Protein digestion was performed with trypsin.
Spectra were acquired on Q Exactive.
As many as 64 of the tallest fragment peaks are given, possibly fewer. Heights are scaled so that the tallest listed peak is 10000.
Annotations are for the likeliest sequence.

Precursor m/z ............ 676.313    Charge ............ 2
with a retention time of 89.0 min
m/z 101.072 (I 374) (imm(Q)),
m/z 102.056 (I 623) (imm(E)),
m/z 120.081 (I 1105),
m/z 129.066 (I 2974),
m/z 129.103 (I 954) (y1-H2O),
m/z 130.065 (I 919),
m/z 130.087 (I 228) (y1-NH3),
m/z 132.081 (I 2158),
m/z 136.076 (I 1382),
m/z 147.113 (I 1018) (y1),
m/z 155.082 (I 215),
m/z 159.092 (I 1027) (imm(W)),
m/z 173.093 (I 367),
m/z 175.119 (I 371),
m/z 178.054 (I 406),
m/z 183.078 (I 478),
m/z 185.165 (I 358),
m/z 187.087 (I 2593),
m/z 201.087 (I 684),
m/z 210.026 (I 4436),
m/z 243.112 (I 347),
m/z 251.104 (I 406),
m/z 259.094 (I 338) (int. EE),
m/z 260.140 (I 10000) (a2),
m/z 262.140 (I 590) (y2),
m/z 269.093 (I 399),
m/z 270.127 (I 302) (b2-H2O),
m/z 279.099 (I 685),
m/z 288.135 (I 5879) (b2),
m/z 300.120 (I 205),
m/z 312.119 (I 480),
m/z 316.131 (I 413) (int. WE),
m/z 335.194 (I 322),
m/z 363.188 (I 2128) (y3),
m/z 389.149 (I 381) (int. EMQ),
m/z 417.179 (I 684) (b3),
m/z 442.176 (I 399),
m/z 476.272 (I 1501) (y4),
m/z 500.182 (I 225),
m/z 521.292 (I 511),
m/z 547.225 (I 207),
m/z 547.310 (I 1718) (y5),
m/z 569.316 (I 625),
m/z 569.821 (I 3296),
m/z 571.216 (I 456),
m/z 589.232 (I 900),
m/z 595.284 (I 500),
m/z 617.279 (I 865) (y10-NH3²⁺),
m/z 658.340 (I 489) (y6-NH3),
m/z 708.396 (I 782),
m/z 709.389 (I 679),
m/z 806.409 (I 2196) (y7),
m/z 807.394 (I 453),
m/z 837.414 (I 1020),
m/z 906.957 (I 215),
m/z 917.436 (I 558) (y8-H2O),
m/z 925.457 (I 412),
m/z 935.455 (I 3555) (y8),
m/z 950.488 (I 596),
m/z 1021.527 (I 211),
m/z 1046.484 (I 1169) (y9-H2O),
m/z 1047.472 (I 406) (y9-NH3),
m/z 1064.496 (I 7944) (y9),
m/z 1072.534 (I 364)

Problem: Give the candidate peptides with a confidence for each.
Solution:
1) TWEEMQALTDK, 0.99